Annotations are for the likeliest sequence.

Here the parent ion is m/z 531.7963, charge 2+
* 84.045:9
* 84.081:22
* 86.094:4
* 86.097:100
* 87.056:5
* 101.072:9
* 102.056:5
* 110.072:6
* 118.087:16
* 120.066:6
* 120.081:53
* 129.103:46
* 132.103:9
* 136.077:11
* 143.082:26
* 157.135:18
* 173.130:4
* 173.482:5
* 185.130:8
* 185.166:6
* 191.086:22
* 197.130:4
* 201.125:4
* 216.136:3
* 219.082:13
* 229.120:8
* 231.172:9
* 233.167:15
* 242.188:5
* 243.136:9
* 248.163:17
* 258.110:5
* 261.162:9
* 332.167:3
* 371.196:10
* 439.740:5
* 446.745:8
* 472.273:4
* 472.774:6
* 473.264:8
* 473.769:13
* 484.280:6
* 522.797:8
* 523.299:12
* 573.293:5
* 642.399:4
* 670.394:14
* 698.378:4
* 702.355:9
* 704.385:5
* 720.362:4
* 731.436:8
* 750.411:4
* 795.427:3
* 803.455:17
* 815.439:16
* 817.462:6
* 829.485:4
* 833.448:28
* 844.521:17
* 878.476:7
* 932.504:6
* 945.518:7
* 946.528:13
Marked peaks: 120.066 = y1 +T | 248.163 = y2 +K | 731.436 = y6 | 844.521 = y7 +I | 219.082 = b2 +SM | 332.167 = b3 +I | 702.355 = b6 +EQL | 815.439 = b7 +I | 472.273 = b8 2+ +K | 102.056 = y1-H2O | 191.086 = a2 | 522.797 = parent-H2O 2+ | 371.196 = int. IEQ | 484.280 = int. IEQL | 84.045 = immonium E-H2O | 84.081 = immonium K-NH3 | 86.097 = immonium L/I | 101.072 = immonium Q
Best match: SMIEQLIKT
Conf.: 0.90
Theoretical neutral mass: 1061.5791 Da | Precursor error: -1.0 ppm | Explained intensity: 38% | Bond coverage: 5 of 8 | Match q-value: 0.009 | From protein: Proteasome adapter and scaffold protein ECM29 (ECPAS, Q5VYK3) | Organism: Homo sapiens | Precursor neutral mass: 1061.578 Da | Order not fixed by the main ion series: S1-M2, E4-L6

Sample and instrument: Sample source (organism): Homo sapiens. Sample details: run type: fraction series; strain: SK-N-MC expressing HLA-A*02:01; material: cells; health: Ewing sarcoma; treatment: interferon gamma; dose: 100 IU/mL; time: 24 h; extract: HLA class I peptides (bb7.2 immunoprecipitation); fraction: 4. Which protease was used? None; the peptides were measured undigested. The instrument in this experiment was Orbitrap Fusion; ions were fragmented by HCD.